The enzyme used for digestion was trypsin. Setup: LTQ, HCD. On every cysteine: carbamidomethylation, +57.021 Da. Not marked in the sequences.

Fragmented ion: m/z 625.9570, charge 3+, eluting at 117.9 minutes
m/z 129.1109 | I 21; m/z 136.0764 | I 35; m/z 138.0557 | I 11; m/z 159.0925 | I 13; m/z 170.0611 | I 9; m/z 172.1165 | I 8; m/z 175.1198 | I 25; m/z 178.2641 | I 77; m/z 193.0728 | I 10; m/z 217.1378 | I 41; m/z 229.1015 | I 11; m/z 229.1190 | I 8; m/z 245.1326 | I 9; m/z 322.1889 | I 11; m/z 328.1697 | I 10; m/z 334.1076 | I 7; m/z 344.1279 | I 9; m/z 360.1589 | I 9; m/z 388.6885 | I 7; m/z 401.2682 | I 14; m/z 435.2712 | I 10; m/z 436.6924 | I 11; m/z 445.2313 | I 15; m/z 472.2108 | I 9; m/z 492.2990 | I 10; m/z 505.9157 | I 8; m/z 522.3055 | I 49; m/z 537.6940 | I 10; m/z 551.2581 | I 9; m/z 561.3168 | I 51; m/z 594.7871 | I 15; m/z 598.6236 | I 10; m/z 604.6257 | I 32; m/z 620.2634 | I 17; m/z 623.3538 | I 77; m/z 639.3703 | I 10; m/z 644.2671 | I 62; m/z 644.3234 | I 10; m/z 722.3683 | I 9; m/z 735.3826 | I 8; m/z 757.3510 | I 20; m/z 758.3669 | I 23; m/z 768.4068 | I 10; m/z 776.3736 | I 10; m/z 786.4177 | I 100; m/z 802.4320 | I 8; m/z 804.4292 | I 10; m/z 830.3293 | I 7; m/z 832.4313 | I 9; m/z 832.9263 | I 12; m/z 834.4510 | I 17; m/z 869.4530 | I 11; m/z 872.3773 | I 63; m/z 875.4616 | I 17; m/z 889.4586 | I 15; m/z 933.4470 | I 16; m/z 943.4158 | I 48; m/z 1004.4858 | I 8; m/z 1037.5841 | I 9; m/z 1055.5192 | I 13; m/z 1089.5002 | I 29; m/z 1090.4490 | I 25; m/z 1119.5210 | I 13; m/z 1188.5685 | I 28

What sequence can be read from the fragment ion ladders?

Taking the precursor at m/z 625.9570 with its charge of 3+, we get a neutral mass of 1874.849 Da.

With water plus a proton (19.018) as the starting point, the y ladder from the C-terminus reads:
y1 175.1198: +156.1020 = R
y2 322.1889: +147.0691 = F
y3 435.2712: +113.0823 = L/I
y4 522.3055: +87.0343 = S
y5 623.3538: +101.0483 = T
y6 786.4177: +163.0639 = Y
y7 933.4470: +147.0293 = M(+15.99)
y8 1004.4858: +71.0388 = A
y9 1119.5210: +115.0352 = D
How far from the last y ion to MH+? 756.34 = residues not identified by this step

With a proton (1.007) as the starting point, the b ladder from the N-terminus reads:
b? 644.2671: +643.2598 = residues not identified by this step
b? 757.3510: +113.0839 = L/I
b? 872.3773: +115.0263 = D
b? 943.4158: +71.0385 = A
b? 1090.4490: +147.0332 = M(+15.99)

From these steps alone: (643.2598 Da)LDAM(+15.99)YTSLFR. L = Leu or Ile.

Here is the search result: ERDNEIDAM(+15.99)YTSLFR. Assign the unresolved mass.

643.2598: ERDNE, 643.256 by calculation
Total: 1874.847 Da calculated, 1874.849 Da from the precursor.

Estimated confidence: confident
Identified fragments:
136.0764	immonium Y
175.1198	y1
229.1190	internal-ID
322.1889	y2
334.1076	internal-DAM(+15.99)
435.2712	y3
436.6924	b7²⁺
472.2108	b8²⁺
522.3055	y4
551.2581	y9-H2O²⁺
604.6257	p-CH4SO³⁺
623.3538	y5
644.2671	b5
757.3510	b6
768.4068	y6-H2O
786.4177	y6
869.4530	y7-CH4SO
872.3773	b7
933.4470	y7
943.4158	b8
1004.4858	y8
1055.5192	y9-CH4SO
1090.4490	b9
1119.5210	y9